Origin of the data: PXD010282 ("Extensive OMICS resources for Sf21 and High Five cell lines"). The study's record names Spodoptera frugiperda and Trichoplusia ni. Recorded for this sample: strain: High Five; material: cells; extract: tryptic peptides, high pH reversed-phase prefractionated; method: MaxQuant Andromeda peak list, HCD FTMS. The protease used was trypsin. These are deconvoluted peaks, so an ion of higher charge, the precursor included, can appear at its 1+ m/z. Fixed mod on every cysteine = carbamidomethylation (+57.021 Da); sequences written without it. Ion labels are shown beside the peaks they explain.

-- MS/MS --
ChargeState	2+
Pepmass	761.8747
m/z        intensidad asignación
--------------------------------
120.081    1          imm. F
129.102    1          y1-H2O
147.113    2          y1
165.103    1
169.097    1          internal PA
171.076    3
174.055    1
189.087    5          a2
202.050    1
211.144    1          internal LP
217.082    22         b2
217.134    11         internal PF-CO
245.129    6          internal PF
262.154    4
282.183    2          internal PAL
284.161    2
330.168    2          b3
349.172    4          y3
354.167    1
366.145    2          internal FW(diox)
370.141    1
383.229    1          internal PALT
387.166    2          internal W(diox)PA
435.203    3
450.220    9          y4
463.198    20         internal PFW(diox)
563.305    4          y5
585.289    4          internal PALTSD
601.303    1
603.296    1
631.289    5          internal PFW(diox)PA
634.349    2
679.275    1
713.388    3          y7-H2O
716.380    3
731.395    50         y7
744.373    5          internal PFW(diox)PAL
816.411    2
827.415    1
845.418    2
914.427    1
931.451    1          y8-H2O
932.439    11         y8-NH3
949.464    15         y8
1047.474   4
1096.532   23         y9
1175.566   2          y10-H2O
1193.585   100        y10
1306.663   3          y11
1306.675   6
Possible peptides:
- TDLPFW(diox)PALTSDK, good, 90%
Mods: dioxidation on W6 | Cleavages seen: 9 of 12 | Protein's organism: Trichoplusia ni